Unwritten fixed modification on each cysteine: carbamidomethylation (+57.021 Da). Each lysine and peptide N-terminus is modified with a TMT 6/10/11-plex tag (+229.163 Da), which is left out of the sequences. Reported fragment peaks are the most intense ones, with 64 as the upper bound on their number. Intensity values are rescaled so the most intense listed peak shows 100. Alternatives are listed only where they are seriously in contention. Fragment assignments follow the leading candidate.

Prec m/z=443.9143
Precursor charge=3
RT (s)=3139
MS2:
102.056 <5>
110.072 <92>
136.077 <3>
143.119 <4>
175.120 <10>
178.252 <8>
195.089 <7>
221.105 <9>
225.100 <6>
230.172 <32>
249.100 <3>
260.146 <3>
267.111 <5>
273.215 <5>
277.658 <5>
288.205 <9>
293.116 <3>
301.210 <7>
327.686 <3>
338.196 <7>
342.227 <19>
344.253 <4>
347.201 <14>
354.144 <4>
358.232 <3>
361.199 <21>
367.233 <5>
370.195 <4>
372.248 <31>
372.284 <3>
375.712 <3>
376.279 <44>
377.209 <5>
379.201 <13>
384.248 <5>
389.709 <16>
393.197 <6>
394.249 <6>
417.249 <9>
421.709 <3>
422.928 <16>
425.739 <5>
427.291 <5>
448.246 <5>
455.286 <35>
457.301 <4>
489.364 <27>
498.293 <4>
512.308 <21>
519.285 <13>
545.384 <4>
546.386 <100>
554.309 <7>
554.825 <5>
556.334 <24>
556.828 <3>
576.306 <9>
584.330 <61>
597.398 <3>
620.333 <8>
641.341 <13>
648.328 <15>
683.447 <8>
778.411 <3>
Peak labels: y1+ +R = 175.120; y2+ +I = 288.205; y3+ +E = 417.249; y4+ +H = 554.309; y4++ = 277.658; y5+ +S = 641.341; b1+ +M[Oxidation] = 377.209; b2+ +A = 448.246; b3+ +A = 519.285; b4+ +G = 576.306; b2-CH4SO+ = 384.248; b3-CH4SO+ = 455.286; b4-CH4SO+ = 512.308; internal SHE = 354.144; Imm-E = 102.056; Imm-H = 110.072; cleaved tag = 230.172
Suggested sequence: M[Oxidation]AAGISHEIR (almost certain)
Monoisotopic mass: 1328.7074 Da
Share of listed intensity explained: 33%
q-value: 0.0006
Protein match: histidine kinase (Dhaf_0916, B8FY92)
Location: 381-390
Species: Desulfitobacterium hafniense
Cleavage: one end was not made by the enzyme

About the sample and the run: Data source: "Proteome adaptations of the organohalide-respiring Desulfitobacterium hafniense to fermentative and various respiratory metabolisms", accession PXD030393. Organism(s): Desulfitobacterium hafniense DCB-2. The sample: strain: DCB-2; material: cells; extract: OFF-Gel peptide fraction; fraction: 09. Digestion protease: trypsin. Measured on Orbitrap Fusion Lumos (HCD).